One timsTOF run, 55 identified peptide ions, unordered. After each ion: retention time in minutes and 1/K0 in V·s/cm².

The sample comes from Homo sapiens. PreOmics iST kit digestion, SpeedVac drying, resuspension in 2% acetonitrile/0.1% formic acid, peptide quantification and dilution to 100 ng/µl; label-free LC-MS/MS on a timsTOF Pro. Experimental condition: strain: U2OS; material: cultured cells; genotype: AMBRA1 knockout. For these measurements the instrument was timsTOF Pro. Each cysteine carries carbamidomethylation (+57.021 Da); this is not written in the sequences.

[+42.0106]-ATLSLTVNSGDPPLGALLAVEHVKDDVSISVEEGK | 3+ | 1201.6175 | 38.4 min | 1.189
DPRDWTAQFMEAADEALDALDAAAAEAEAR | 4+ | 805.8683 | 31.6 min | 1.022
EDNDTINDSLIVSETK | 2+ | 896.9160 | 18.7 min | 1.113
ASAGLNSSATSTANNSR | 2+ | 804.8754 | 4.9 min | 1.054
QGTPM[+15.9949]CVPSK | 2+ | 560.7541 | 4.0 min | 0.869
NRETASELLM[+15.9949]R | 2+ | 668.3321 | 10.3 min | 0.968
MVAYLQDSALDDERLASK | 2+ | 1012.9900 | 20.2 min | 1.252
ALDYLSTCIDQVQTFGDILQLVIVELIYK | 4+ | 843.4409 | 47.3 min | 1.048
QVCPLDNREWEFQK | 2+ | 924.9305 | 18.7 min | 1.128
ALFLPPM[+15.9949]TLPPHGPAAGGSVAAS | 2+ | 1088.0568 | 25.3 min | 1.258
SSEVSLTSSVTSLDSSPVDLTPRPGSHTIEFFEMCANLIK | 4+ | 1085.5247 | 33.8 min | 1.087
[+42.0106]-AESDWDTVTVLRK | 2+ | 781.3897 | 21.8 min | 1.079
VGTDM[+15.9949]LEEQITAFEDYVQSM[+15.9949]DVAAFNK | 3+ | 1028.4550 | 38.1 min | 1.094
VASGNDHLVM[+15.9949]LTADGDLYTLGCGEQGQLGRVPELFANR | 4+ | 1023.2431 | 30.1 min | 1.174
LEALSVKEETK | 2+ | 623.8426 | 9.8 min | 0.979
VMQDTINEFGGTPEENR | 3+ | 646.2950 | 16.7 min | 0.920
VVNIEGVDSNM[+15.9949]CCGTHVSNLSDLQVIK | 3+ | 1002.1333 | 22.9 min | 1.089
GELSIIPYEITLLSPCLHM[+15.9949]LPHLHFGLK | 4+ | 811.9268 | 37.8 min | 1.031
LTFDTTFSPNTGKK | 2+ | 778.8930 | 17.3 min | 1.063
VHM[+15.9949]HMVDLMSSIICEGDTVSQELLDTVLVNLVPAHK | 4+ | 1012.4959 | 47.0 min | 1.145
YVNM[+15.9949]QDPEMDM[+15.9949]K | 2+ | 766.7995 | 7.6 min | 1.012
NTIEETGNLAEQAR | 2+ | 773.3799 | 12.8 min | 1.014
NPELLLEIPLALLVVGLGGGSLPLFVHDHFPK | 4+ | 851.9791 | 47.1 min | 1.066
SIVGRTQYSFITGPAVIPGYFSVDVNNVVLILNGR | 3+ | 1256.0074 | 46.9 min | 1.256
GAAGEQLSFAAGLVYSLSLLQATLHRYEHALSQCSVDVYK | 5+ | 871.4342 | 46.8 min | 1.031
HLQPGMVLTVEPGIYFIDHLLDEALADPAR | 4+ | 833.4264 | 45.3 min | 1.072
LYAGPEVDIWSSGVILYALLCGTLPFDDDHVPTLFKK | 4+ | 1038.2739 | 46.9 min | 1.124
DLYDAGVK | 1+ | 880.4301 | 10.1 min | 1.242
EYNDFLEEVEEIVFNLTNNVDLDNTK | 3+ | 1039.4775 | 47.1 min | 1.065
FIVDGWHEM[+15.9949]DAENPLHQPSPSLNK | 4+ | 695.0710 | 21.5 min | 0.961
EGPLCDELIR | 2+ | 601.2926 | 18.3 min | 0.925
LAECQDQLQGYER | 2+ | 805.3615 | 12.4 min | 1.040
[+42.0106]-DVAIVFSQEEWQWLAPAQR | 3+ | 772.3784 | 32.5 min | 0.995
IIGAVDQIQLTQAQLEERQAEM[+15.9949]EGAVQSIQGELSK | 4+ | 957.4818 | 28.4 min | 1.143
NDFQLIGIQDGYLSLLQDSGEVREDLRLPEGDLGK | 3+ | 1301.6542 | 37.0 min | 1.231
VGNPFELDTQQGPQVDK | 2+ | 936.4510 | 19.9 min | 1.139
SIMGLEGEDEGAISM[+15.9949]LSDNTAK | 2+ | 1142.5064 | 23.1 min | 1.237
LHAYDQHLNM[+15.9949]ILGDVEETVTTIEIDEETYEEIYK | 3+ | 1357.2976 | 42.7 min | 1.233
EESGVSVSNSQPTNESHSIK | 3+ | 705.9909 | 8.4 min | 0.946
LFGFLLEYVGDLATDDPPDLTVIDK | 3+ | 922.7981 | 43.5 min | 1.051
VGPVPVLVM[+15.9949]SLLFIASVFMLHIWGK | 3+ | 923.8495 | 47.4 min | 1.149
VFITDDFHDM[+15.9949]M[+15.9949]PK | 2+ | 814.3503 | 17.3 min | 1.097
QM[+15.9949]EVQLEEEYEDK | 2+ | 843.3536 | 13.9 min | 1.057
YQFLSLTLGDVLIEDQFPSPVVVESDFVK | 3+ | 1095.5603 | 43.2 min | 1.149
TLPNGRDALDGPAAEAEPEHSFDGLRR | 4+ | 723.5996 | 18.1 min | 0.979
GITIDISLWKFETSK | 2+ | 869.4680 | 29.3 min | 1.170
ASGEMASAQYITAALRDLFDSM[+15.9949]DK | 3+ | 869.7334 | 38.5 min | 1.104
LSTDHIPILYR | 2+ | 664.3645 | 19.9 min | 0.988
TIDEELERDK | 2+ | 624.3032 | 8.7 min | 0.950
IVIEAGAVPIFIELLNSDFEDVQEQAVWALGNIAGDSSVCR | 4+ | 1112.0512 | 47.1 min | 1.269
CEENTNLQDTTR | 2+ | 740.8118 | 5.5 min | 0.971
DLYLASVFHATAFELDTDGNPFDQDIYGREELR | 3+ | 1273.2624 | 37.0 min | 1.235
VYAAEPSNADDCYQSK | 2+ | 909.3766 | 9.5 min | 1.096
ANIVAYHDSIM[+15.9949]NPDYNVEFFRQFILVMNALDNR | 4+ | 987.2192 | 41.2 min | 1.126
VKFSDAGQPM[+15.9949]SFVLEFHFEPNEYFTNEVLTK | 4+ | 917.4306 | 33.0 min | 0.948